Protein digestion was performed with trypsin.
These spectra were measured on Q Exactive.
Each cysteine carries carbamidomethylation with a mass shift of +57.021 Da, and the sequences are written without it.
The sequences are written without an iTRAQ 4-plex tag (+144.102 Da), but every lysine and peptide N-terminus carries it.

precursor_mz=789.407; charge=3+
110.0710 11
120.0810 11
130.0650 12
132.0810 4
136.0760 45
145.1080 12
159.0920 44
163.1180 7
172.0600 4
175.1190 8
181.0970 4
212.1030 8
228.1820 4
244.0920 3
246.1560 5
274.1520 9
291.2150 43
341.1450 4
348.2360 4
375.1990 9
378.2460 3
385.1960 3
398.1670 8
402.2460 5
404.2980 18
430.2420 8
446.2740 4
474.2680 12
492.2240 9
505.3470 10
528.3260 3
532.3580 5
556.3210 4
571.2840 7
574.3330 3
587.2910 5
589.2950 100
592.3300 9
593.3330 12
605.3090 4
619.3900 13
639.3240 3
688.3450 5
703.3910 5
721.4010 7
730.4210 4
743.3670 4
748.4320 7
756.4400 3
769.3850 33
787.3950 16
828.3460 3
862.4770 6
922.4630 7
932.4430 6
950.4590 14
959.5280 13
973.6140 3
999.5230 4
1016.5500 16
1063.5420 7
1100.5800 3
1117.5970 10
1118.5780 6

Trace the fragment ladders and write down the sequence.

For precursor m/z 789.407 and charge 3+: neutral mass 2365.199 Da.

Beginning at water plus a proton (19.018), read the y ions from the C-terminus:
y1 291.2150: +272.1972 = K(+144.10)
y2 404.2980: +113.0830 = L/I
y3 505.3470: +101.0490 = T
y4 619.3900: +114.0430 = N
y5 748.4320: +129.0420 = E
y6 862.4770: +114.0450 = N
y7 959.5280: +97.0510 = P
y8 1016.5500: +57.0220 = G
y9 1117.5970: +101.0470 = T
Remainder from the last y ion to MH+: 1248.61 = a gap, left open

b series, read from the N-terminus, beginning at a proton (1.007):
b1 274.1520: +273.1447 = E with the terminal +144.10
b2 375.1990: +101.0470 = T
b3 474.2680: +99.0690 = V
b4 589.2950: +115.0270 = D
b6 787.3950: +198.1000 = perhaps P + T (order unknown)
b7 950.4590: +163.0640 = Y
b8 1063.5420: +113.0830 = L/I

Given the precursor mass, the b ion at 1063.5420 and the y ion at 1117.5970 break bonds that are 186.07 apart: W

That gives ETVD[198.1000 Da]YLWTGPNENTLK; these steps do not settle the rest. L stands for leucine or isoleucine, which have the same mass.

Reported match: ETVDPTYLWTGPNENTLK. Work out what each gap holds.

198.1000 = PT (calculated 198.100)
Its calculated mass is 2365.205 Da, and the precursor gives 2365.199.

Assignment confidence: 0.99
Peak annotations:
  291.2150 y1 +K
  404.2980 y2 +L
  505.3470 y3 +T
  619.3900 y4 +N
  748.4320 y5 +E
  862.4770 y6 +N
  959.5280 y7 +P
  1016.5500 y8 +G
  1117.5970 y9 +T
  274.1520 b1 +E
  375.1990 b2 +T
  474.2680 b3 +V
  589.2950 b4 +D
  787.3950 b6 +PT
  950.4590 b7 +Y
  1063.5420 b8 +L
  730.4210 y5-H2O
  999.5230 y8-NH3
  1100.5800 y9-NH3
  571.2840 b4-H2O
  769.3850 b6-H2O
  932.4430 b7-H2O
  246.1560 a1
  446.2740 a3
  922.4630 a7
  212.1030 int(PN)
  244.0920 int(NE)
  341.1450 int(PNE)
  398.1670 int(GPNE)
  136.0760 Y immonium
  159.0920 W immonium
  145.1080 tag ion